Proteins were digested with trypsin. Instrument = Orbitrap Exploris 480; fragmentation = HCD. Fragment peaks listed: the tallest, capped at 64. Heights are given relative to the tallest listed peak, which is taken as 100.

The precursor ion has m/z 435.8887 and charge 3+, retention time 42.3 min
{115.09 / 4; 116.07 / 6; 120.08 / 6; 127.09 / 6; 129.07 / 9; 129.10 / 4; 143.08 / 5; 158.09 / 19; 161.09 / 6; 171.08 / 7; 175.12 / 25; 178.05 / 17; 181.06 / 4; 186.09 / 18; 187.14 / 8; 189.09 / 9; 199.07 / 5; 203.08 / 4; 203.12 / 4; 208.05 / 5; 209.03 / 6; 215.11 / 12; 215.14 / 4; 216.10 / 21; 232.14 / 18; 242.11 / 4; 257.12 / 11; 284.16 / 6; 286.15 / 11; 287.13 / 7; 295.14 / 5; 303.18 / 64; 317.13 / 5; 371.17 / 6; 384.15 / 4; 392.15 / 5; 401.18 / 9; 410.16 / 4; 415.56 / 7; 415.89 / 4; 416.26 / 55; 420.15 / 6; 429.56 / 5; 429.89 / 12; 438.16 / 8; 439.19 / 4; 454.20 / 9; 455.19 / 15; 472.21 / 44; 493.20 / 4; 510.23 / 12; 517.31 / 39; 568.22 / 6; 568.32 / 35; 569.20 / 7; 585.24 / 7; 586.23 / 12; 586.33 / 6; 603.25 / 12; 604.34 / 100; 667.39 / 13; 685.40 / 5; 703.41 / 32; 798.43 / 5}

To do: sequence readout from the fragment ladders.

The uncharged mass of the precursor at m/z 435.8887 (3+) is 1304.644 Da.

Here is the y series, read from the C-terminus and starting from water plus a proton (19.018):
y1 175.12: +156.10 = R
y2 232.14: +57.02 = G
y3 303.18: +71.04 = A
y4 416.26: +113.08 = L/I
y5 517.31: +101.05 = T
y6 604.34: +87.03 = S
y7 703.41: +99.07 = V
The last y ion falls 602.24 short of MH+, which corresponds to unidentified residues

Beginning at a proton (1.007), read the b ions from the N-terminus:
b2 216.10: +215.09 = a gap (could be N + T, or Q + S, in either order)
b3 287.13: +71.03 = A
b4 401.18: +114.05 = N
b5 472.21: +71.03 = A
b6 603.25: +131.04 = M

Sequence with mass gaps: [215.09 Da]ANAMVSTLAGR. Mass does not tell L from I, so L stands for either.

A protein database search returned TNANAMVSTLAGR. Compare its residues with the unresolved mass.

The gap of 215.09 is TN, calculated 215.091.
Total: 1304.651 Da calculated, 1304.644 Da from the precursor.

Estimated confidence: 99%
Annotation:
  129.07 internal-AG
  158.09 y1-NH3
  161.09 internal-ST-CO
  171.08 internal-ST-H2O
  175.12 y1
  186.09 internal-NA
  187.14 internal-TL-CO
  189.09 internal-ST
  199.07 b2-NH3
  203.08 internal-AM
  215.11 y2-NH3
  215.14 internal-TL
  216.10 b2
  232.14 y2
  257.12 internal-ANA
  286.15 y3-NH3
  287.13 b3
  303.18 y3
  317.13 internal-NAM
  371.17 internal-NANA
  384.15 b4-NH3
  401.18 b4
  416.26 y4
  454.20 b5-H2O
  455.19 b5-NH3
  472.21 b5
  517.31 y5
  585.24 b6-H2O
  586.23 b6-NH3
  586.33 y6-H2O
  603.25 b6
  604.34 y6
  685.40 y7-H2O
  703.41 y7